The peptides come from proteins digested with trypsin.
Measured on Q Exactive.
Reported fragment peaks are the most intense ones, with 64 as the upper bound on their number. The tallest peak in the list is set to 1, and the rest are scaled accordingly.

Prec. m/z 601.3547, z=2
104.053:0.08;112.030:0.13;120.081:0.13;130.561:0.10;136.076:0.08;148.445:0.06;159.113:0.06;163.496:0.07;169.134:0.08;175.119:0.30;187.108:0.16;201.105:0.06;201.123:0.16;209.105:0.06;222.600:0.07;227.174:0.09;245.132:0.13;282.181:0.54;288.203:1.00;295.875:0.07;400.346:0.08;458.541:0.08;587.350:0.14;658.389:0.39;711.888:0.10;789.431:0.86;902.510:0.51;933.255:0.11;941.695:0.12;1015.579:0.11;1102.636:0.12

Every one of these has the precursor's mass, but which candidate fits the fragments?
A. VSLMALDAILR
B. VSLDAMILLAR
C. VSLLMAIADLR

Which one? C, VSLLMAIADLR. Number of matched b and y ions: 7 for A, 5 for B and 9 for C.

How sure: high
Annotated peaks: 288.203 = y2, 789.431 = y7, 282.181 = b3-H2O, 902.510 = y8, 658.389 = y6, 175.119 = y1, 201.123 = int SL, 187.108 = b2, 587.350 = y5, 245.132 = int LM, 1102.636 = y10, 1015.579 = y9, 227.174 = int LL, 104.053 = immonium M, 159.113 = a2